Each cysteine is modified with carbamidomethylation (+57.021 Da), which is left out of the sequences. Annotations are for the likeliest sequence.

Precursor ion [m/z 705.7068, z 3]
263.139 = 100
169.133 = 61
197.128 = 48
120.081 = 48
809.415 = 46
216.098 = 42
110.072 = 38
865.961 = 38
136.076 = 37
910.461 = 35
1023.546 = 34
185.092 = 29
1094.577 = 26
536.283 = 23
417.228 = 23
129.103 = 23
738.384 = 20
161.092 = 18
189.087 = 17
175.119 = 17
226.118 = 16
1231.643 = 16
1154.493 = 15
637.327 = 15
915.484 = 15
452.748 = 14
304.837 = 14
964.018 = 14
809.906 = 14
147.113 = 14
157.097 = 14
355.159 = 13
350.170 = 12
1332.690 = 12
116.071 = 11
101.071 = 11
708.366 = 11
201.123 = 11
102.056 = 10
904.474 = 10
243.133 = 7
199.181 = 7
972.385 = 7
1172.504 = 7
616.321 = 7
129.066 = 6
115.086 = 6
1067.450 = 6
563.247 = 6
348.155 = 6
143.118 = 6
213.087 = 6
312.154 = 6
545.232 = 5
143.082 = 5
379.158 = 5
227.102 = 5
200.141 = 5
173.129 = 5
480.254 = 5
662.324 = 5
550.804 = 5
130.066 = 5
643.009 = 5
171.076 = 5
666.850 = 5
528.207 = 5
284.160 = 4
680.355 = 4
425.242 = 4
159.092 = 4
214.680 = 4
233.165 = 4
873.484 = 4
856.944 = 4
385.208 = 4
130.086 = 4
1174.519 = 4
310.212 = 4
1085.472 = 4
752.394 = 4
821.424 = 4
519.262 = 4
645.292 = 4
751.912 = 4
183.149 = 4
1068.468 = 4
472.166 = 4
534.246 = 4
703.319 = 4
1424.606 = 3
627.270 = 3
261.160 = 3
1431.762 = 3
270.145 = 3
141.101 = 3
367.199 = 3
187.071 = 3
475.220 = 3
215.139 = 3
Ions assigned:
y1 +R: 175.119
y4 +PYT: 536.283
y5 +T: 637.327
y6 +T: 738.384
y7 +A: 809.415
y8 +T: 910.461
y9 +L: 1023.546
y10 +A: 1094.577
y11 +H: 1231.643
y11^2: 616.321
y12 +T: 1332.690
y12^2: 666.850
y13 +V: 1431.762
y16^2 +IDA: 865.961
y17^2 +V: 915.484
y18^2 +P: 964.018
y18^3: 643.009
b2 +TS: 189.087
b4 +PV: 385.208
y16-18^2: 856.944
b2-18: 171.076
b4-18: 367.199
a2: 161.092
SPV internal: 284.160
PVI internal: 310.212
PVID internal: 425.242
imm(H): 110.072
imm(Y): 136.076
Call: TSPVIDAVTHALTATTPYTR
Confidence: almost certain, 99%
Close rivals: n/a
PTMs: none; Elemental formula: C93H151N25O31; Mass error: -1.0 ppm; Intensity explained: 37%; Bond coverage: 14 of 19; Source protein: D-beta-hydroxybutyrate dehydrogenase, mitochondrial (BDH1, Q02338); Location: 295-314; Measured neutral mass: 2114.099 Da; Residues whose order the peaks leave open: T1-S2, I5-A7, P17-T19

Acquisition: The origin of the sample is Homo sapiens. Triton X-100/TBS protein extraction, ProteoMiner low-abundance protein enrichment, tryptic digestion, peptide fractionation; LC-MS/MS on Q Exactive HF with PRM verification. Precursors were fragmented using HCD.